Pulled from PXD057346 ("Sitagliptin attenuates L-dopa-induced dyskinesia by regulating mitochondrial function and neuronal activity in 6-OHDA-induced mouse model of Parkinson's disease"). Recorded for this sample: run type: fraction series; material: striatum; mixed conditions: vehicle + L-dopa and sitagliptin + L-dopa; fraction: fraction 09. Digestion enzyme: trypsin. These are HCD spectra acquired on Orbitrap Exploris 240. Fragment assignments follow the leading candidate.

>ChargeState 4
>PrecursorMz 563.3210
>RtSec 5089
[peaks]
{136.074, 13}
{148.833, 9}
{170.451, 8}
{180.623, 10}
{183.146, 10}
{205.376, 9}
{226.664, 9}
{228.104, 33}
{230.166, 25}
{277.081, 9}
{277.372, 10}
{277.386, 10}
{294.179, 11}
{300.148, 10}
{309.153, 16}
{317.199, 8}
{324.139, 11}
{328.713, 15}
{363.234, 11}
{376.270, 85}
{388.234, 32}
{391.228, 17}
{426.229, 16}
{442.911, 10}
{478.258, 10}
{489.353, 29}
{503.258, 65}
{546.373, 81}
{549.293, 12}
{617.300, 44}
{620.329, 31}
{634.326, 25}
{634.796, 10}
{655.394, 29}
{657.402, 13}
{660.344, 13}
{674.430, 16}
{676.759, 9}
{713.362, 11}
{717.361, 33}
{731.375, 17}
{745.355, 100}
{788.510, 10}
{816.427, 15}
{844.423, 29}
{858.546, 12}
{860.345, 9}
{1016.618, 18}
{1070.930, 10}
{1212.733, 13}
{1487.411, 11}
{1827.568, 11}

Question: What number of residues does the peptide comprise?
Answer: It has 18 residues.

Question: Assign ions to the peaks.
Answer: 376.270 y1; 489.353 y2; 546.373 y3; 674.430 y4; 858.546 y6; 1016.618 y8; 1212.733 y10; 655.394 y11 2+; 317.199 b1; 388.234 b2; 503.258 b3; 617.300 b4; 745.355 b5; 844.423 b6; 657.402 y4-NH3; 717.361 a5; 816.427 a6; 294.179 int. VPP; 391.228 int. VPPP; 426.229 int. PVSAA; 478.258 int. PPPVS; 549.293 int. PPPVSA; 230.166 tag ion

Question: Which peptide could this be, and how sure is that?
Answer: (+229.16)-SADNQVPPPVSAALQGIK(+229.16) (secure, 99%)

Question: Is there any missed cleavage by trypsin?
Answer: No site was missed.

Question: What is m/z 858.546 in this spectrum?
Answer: m/z 858.546 is due to y6, that is, the last 6 residues (ALQGIK), charge 1+.